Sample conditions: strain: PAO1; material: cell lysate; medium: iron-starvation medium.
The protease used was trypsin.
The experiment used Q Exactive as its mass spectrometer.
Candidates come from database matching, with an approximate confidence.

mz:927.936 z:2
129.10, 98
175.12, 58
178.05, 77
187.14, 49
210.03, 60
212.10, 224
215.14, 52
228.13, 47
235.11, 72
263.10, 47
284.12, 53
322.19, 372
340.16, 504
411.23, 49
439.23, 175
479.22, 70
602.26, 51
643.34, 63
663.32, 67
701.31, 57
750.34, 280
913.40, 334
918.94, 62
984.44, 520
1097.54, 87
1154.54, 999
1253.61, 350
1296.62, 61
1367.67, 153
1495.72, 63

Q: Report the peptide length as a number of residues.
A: A total of 16 residues.

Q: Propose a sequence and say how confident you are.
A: DFPNQVGIAYSPEDFR, almost certain

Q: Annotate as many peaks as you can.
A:
1154.54: y10+
984.44: y8+
340.16: internal PNQ
322.19: y2+
1253.61: y11+
913.40: y7+
750.34: y6+
212.10: internal PN
439.23: internal PNQV
1097.54: y9+
235.11: a2+
663.32: y5+
1495.72: y13+
918.94: prec-H2O++
175.12: y1+
701.31: b6+
602.26: b5+
228.13: internal QV
263.10: b2+

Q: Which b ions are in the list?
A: b2, b5 and b6.

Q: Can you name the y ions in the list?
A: y1, y2, y5, y6, y7, y8, y9, y10, y11 and y13.

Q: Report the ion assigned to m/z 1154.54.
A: m/z 1154.54 is y10+: the last 10 residues (GIAYSPEDFR), charge 1+.